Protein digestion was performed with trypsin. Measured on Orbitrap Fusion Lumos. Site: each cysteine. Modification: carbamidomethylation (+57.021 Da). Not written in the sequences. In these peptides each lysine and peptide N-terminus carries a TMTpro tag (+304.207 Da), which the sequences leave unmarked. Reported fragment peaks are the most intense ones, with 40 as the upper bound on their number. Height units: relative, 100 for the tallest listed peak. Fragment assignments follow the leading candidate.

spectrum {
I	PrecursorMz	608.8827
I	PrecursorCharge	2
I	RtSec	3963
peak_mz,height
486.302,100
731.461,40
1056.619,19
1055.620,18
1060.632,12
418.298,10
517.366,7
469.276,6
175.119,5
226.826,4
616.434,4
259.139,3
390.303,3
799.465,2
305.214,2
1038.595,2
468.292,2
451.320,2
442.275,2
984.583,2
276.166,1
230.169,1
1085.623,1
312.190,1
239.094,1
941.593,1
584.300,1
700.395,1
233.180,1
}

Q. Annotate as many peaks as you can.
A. {"175.119": "y(1)", "276.166": "y(2)", "486.302": "y(4)", "700.395": "y(6)", "799.465": "y(7)", "418.298": "b(1)", "517.366": "b(2)", "616.434": "b(3)", "731.461": "b(4)", "941.593": "b(6)", "259.139": "y(2)-NH3", "468.292": "y(4)-H2O", "469.276": "y(4)-NH3", "584.300": "y(5)-NH3", "390.303": "a(1)", "312.190": "PIT internal", "305.214": "whole tag"}

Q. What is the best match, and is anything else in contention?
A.
  LVVDPITR (prob. 0.99)

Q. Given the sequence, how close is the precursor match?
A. Error -0.3 ppm vs. calculated m/z 608.8829.